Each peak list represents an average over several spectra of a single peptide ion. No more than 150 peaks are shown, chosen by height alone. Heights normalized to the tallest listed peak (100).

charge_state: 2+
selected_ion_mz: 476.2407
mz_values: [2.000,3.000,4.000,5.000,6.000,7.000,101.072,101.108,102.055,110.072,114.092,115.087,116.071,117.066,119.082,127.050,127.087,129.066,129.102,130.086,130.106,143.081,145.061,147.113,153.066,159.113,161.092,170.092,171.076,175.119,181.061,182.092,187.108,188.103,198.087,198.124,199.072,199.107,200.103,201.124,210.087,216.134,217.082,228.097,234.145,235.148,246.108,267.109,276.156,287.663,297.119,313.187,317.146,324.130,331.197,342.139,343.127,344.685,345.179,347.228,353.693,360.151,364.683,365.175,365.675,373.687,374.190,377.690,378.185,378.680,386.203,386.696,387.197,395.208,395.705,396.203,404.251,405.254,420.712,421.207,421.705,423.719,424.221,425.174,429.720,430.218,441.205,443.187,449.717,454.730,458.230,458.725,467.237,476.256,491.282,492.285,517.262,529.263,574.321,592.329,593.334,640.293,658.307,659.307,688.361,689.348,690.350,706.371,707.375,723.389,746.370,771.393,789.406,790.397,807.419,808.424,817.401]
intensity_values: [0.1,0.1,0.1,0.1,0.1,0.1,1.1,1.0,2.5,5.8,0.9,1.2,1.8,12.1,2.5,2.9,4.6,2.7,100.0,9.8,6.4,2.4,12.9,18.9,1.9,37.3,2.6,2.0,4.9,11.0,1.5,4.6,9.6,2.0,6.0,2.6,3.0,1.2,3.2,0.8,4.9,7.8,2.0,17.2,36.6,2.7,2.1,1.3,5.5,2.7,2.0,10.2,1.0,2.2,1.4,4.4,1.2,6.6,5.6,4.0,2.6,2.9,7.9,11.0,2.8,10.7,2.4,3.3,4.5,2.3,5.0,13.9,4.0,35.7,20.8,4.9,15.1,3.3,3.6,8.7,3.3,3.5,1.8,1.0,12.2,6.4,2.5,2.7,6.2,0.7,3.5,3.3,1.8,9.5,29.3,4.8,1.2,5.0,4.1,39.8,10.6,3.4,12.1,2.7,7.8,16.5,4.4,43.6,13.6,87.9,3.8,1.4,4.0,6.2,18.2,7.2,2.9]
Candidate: GSTNTSGISK (secure, 99%)
Theoretical neutral mass: 950.4669 Da | Intensity explained: 58% | Source protein: Nickel/cobalt homeostasis protein RcnB (rcnB, P64534) | Taxon: Escherichia coli | Residues the ladder does not order: G1-S2
Peak assignments: y(1) 147.11 | y(2) 234.15 | y(3) 347.23 | y(4) 404.25 | y(5) 491.28 | y(6) 592.33 | y(7) 706.37 | y(7)++ 353.69 | y(8) 807.42 | b(2) 145.06 | b(3) 246.11 | b(4) 360.15 | y(1)-H2O 129.10 | y(1)-NH3 130.09 | y(2)-H2O 216.13 | y(6)-H2O 574.32 | y(6)-H2O++ 287.66 | y(7)-H2O 688.36 | y(7)-NH3 689.35 | y(7)-H2O++ 344.69 | y(7)-NH3++ 345.18 | y(8)-H2O 789.41 | y(8)-NH3 790.40 | y(8)-H2O++ 395.21 | y(8)-NH3++ 395.71 | b(2)-H2O 127.05 | b(3)-H2O 228.10 | b(4)-H2O 342.14 | b(4)-NH3 343.13 | b(5)-H2O 443.19 | a(2) 117.07 | parent-H2O++ 467.24 | IS internal 201.12 | TNT internal 317.15 | imm K 101.11 | y(1)-H2O M+1 130.11 | y(2) M+1 235.15 | y(8)-NH3++ M+1 396.20 | y(4) M+1 405.25 | y(5) M+1 492.29 | y(6) M+1 593.33 | y(7)-NH3 M+1 690.35 | y(7) M+1 707.38 | y(8) M+1 808.42

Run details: Material from Escherichia coli was analysed. The method of fragmentation was HCD.